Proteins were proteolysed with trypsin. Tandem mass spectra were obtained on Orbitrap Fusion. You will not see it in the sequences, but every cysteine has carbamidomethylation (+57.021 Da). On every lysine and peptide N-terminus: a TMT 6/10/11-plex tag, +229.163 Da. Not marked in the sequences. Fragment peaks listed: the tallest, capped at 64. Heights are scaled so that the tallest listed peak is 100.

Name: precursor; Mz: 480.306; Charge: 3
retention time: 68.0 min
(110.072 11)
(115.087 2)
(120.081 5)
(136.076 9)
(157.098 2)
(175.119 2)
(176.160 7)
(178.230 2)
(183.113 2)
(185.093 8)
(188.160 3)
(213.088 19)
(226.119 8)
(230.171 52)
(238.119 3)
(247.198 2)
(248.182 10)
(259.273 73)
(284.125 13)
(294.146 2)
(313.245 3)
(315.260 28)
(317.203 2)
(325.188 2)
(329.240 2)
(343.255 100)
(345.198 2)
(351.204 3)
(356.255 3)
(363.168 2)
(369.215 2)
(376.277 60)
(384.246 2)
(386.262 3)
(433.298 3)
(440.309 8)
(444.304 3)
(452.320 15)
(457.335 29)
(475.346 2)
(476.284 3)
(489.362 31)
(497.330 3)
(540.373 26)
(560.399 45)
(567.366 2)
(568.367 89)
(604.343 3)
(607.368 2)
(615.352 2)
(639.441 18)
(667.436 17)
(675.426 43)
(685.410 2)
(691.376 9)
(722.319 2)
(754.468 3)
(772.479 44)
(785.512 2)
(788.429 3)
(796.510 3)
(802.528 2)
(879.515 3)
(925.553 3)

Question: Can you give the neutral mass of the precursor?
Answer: A neutral mass of 1437.896 Da follows from (m/z − 1.00728) × 3.

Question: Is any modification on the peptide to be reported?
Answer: The answer is no.

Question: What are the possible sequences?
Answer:
#1 LPQVPDALK	99%

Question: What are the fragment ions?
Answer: 185.093 [int(PD-CO)], 213.088 [int(PD)], 226.119 [int(PQ)], 230.171 [intact tag], 284.125 [int(PDA)], 315.260 [a1], 325.188 [int(PQV)], 343.255 [b1], 376.277 [y1], 440.309 [b2], 489.362 [y2], 540.373 [a3], 560.399 [y3], 568.367 [b3], 639.441 [a4], 667.436 [b4], 675.426 [y4], 754.468 [y5-H2O], 772.479 [y5], 879.515 [b6]

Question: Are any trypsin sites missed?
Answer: No.

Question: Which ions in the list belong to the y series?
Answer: y1, y2, y3, y4 and y5.

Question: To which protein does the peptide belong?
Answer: Uncharacterized protein YfhD (yfhD, O31572), residues 17 to 25.

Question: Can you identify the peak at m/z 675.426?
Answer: The m/z 675.426 peak is y4, meaning the last 4 residues (DALK), charge 1+.